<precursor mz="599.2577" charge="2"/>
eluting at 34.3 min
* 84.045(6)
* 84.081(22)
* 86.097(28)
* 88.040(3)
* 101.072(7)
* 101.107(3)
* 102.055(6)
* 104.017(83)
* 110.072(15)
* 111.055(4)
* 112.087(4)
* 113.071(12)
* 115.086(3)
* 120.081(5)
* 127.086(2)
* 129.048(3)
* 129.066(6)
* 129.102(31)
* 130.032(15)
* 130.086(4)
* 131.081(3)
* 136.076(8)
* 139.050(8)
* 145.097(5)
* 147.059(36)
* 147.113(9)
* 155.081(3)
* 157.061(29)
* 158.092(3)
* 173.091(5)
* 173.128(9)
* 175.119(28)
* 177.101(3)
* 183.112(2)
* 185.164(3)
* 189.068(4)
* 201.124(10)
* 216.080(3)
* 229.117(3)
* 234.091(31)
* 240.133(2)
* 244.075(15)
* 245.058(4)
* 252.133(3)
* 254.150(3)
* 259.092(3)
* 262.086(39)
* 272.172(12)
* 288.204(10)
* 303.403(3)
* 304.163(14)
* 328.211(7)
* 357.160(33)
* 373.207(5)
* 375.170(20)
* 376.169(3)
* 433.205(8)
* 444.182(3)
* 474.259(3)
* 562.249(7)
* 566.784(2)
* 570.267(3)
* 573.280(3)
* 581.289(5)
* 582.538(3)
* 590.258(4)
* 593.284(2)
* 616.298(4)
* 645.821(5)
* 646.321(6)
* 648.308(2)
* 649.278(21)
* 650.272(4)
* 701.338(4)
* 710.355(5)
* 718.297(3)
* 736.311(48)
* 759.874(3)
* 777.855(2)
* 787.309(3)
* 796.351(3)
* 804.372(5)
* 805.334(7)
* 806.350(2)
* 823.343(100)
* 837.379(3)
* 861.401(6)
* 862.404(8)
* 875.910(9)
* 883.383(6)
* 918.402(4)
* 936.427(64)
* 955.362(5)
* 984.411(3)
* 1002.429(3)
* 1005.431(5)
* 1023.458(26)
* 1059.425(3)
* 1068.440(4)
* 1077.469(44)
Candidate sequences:
#1 C[+71.0371]SLSSSEEER	90%
Mods: propionamide on C1
Chemical formula: C45H76N14O22S
Mass error: +2.4 ppm
Share of listed intensity explained: 52%
Species: Homo sapiens
Interpreted peaks:
y_1	175.119
y_2	304.163
y_3	433.205
y_4	562.249
y_5	649.278
y_6	736.311
y_7	823.343
y_8	936.427
y_9	1023.458
b_2	262.086
b_3	375.170
y_1-NH3	158.092
y_6-H2O	718.297
y_7-H2O	805.334
b_2-H2O	244.075
b_3-H2O	357.160
a_1	147.059
a_2	234.091
internal-SL-CO	173.128
internal-SL-H2O	183.112
internal-SL	201.124
internal-EE	259.092
immonium E-H2O	84.045
immonium L/I	86.097
immonium E	102.055
immonium R-NH3	112.087

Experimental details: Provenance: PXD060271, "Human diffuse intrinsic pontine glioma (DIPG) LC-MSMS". The material is from Homo sapiens. Conditions of this sample: material: cells; extract: anti-Flag immunoprecipitation. Enzyme: trypsin. The fragmentation method was HCD, and the measurements were made on Q Exactive HF.